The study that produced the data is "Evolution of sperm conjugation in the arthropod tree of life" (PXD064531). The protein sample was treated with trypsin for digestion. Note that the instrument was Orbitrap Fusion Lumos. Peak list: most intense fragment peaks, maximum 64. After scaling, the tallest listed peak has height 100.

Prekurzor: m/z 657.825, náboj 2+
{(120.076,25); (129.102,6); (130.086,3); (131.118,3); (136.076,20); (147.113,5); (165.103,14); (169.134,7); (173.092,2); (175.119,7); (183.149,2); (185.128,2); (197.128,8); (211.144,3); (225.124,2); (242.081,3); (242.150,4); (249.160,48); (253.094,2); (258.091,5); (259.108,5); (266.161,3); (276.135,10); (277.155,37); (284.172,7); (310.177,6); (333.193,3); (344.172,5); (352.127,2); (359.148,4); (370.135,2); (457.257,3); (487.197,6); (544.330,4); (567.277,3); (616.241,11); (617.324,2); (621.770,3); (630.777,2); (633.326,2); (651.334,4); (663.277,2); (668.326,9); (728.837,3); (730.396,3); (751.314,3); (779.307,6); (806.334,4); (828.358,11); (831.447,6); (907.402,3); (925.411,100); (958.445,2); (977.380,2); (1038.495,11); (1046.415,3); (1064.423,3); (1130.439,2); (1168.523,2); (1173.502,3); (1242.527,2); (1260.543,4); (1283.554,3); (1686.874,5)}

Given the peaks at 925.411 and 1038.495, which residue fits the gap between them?
The two peaks differ by 113.084; this matches leucine or isoleucine (L/I), residue mass 113.084.

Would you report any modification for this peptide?
Yes, it carries carbamidomethylation on C5.

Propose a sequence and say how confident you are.
YLIPC(+57.02)TQEYK, probability 99%

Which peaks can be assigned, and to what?
129.102 [y1-H2O], 130.086 [y1-NH3], 136.076 [imm. Y], 147.113 [y1], 183.149 [internal IP-CO], 211.144 [internal IP], 249.160 [a2], 258.091 [internal PC(+57.02)], 277.155 [b2], 310.177 [y2], 487.197 [internal PC(+57.02)TQ], 567.277 [y4], 616.241 [internal PC(+57.02)TQE], 668.326 [y5], 779.307 [internal PC(+57.02)TQEY], 828.358 [y6], 907.402 [y7-H2O], 925.411 [y7], 1038.495 [y8]

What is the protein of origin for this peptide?
Peptidase A1 domain-containing protein (g.36765, A0A1B6EV74, Cuerna arida), residues 325 to 334 (other genes whose proteins hold it: 1).